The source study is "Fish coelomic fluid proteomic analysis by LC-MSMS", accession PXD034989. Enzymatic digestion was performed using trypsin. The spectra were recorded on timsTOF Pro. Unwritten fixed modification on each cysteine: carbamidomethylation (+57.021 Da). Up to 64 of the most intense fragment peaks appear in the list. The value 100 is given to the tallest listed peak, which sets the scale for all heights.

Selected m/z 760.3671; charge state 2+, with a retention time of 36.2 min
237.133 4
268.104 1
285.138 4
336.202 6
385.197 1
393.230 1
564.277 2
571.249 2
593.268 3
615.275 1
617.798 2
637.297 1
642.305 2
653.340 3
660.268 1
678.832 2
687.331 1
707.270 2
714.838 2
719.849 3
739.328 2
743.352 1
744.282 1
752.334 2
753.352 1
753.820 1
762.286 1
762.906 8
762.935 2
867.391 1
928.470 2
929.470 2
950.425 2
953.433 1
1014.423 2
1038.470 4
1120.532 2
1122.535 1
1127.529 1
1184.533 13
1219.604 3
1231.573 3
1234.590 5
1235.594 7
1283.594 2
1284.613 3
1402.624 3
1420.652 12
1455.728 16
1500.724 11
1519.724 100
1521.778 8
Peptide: VHVGLM[+15.9949]QFSTDNR
Confidence in the match: 99%
Mods: oxidation on M6
Molecular formula: C64H102N20O21S
Intensity explained: 60%
Backbone bonds with an ion: 9 of 12
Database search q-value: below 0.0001
Order not shown by the fragments: S9-D11, N12-R13
Fragment assignments: 739.328: y6, 867.391: y7, 1014.423: y8, 1127.529: y9, 1184.533: y10, 1283.594: y11, 642.305: y11(2+), 1420.652: y12, 237.133: b2, 336.202: b3, 393.230: b4, 653.340: b6, 928.470: b8, 1231.573: b11, 950.425: y8-64, 1120.532: y10-64, 1219.604: y11-64, 1519.724: p, 929.470: b8 isotope